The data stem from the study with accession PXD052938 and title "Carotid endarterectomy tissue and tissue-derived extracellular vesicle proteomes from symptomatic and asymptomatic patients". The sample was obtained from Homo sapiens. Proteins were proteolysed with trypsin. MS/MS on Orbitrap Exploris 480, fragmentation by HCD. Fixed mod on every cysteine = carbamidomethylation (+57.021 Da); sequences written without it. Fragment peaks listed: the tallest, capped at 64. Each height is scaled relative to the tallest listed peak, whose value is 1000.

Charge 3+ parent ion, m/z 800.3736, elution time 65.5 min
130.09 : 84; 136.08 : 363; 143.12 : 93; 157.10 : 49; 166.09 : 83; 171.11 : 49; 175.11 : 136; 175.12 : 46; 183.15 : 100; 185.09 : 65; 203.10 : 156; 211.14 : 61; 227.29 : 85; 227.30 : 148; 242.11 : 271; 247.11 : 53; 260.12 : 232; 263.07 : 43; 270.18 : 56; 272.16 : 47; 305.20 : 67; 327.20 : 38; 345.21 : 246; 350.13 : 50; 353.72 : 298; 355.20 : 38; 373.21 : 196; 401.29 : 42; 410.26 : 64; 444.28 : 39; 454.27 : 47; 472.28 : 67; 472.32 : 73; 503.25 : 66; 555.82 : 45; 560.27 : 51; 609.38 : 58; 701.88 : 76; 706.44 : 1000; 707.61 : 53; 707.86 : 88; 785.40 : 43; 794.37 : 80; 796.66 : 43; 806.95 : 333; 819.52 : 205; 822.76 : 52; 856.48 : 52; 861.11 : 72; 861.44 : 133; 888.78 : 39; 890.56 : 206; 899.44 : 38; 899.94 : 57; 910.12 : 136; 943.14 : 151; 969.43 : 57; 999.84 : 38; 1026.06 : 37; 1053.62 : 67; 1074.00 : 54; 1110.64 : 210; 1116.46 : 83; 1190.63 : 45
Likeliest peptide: TTGIVM[Oxidation]DSGDGVTHTVPIYEGYA, fairly confident
Modified residues: oxidation on M6 | Intensity explained: 33% | Bonds covered: 7 of 22 | Specificity: one end was not made by the enzyme | Residues whose order the peaks leave open: M6-V16, P17-I18, Y19-G21, Y22-A23
Annotation: {"Y immonium": 136.08, "a2": 175.11, "b2-18": 185.09, "b2": 203.10, "b3-18": 242.11, "b3": 260.12, "internal GIV": 270.18, "internal TGI": 272.16, "a4": 345.21, "internal YEG": 350.13, "b4-18": 355.20, "b4": 373.21, "a5": 444.28, "b5-18": 454.27, "b5": 472.28, "internal PIYE": 503.25, "internal PIYEG": 560.27, "b16(2+)": 794.37, "b18(2+)": 899.44, "b18(2+) iso1": 899.94, "b21(2+)": 1074.00}